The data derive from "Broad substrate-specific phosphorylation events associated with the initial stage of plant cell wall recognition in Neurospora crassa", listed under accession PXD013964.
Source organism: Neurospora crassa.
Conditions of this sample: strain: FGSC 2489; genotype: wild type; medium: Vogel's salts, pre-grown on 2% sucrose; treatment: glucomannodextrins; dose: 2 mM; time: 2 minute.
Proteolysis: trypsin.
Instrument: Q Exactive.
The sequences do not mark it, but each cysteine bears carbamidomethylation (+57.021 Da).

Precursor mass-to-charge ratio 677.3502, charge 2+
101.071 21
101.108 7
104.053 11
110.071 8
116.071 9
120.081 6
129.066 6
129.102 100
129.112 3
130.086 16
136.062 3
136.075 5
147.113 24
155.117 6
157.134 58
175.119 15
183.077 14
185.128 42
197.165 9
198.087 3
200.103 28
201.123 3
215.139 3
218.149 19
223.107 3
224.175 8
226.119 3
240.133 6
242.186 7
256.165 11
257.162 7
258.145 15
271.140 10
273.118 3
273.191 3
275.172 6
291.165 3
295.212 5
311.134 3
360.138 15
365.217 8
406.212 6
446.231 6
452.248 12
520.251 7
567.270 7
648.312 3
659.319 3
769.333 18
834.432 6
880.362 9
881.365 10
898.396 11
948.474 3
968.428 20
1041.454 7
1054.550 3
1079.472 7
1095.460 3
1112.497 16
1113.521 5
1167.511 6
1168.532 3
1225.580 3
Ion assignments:
101.071 → Imm-Q
101.108 → a1
104.053 → Imm-M
129.102 → y1-H2O
130.086 → y1-NH3
136.075 → Imm-Y
147.113 → y1
224.175 → b2-H2O
242.186 → b2
257.162 → y2-H2O
258.145 → y2-NH3
275.172 → y2
295.212 → b3-H2O
406.212 → y3
520.251 → y4
648.312 → y5
834.432 → b7
881.365 → y7-NH3
898.396 → y7
948.474 → b8
1041.454 → y8
1095.460 → y9-NH3
1112.497 → y9
1225.580 → y10
Top candidate: KLAE(+14.02)SYQNMQK
Certainty: fairly confident, 90%
Modified residues: methylation on E4 | Formula: C58H96N16O19S | Bond coverage: 9 of 10 | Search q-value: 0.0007 | Source protein: Nascent polypeptide-associated complex subunit beta (npc-2, Q7SDU4) | Measured neutral mass: 1352.686 Da